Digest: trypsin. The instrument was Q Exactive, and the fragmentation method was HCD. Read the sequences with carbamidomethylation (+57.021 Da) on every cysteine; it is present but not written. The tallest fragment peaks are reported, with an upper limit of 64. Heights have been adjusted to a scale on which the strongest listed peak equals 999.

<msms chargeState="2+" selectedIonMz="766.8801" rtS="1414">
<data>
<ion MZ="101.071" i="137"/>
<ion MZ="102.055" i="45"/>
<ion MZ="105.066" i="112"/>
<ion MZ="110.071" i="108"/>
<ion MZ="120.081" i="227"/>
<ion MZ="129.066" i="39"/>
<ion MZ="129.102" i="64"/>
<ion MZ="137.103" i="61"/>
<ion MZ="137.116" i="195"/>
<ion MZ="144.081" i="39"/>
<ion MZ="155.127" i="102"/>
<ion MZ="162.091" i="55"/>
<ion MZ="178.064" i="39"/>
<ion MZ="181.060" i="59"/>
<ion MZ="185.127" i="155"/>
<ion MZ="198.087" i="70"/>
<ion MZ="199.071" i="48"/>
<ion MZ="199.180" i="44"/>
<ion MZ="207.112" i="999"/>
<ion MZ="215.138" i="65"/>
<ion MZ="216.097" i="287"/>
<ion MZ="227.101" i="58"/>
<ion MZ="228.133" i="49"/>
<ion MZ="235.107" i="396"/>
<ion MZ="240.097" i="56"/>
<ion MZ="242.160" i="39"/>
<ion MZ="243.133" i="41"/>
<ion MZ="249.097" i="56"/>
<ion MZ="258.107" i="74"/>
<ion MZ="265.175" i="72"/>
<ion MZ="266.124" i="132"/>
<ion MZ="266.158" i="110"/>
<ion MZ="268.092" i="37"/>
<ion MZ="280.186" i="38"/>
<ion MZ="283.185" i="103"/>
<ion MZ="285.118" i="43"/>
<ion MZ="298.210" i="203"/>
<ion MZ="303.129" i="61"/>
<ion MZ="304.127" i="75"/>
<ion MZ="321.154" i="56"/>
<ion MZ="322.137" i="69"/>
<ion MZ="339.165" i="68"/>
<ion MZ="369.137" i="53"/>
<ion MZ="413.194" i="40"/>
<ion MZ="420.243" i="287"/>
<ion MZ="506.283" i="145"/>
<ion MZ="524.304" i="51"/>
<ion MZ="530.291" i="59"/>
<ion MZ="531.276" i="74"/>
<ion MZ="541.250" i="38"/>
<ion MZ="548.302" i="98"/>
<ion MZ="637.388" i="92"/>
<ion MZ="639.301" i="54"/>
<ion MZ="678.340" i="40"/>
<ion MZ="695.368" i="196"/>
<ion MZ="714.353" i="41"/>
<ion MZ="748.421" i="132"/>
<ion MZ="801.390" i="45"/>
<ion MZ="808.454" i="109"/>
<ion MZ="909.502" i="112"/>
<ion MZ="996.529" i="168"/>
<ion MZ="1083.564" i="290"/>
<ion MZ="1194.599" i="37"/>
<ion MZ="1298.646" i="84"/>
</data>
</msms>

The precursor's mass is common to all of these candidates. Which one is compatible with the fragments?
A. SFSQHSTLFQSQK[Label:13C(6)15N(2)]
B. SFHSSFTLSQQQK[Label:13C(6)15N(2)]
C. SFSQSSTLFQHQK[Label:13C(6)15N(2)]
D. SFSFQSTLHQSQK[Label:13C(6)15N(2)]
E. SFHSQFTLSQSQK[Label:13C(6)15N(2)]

C, sequence SFSQSSTLFQHQK[Label:13C(6)15N(2)].

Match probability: 0.99
Peak assignments:
101.07,imm(Q)
110.07,imm(H)
120.08,imm(F)
137.12,y1-H2O
155.13,y1
198.09,int(SQ-H2O)
207.11,a2
215.14,int(TL)
216.10,int(SQ)
235.11,b2
265.18,y2-H2O
266.12,int(QH)
266.16,y2-NH3
283.19,y2
285.12,int(SQS-H2O)
303.13,int(SQS)
304.13,b3-H2O
322.14,b3
413.19,int(FQH)
420.24,y3
530.29,y4-H2O
531.28,y4-NH3
541.25,int(FQHQ)
548.30,y4
678.34,y5-NH3
695.37,y5
714.35,y12-H2O²⁺
808.45,y6
909.50,y7
996.53,y8
1083.56,y9
1194.60,y10-NH3
1298.65,y11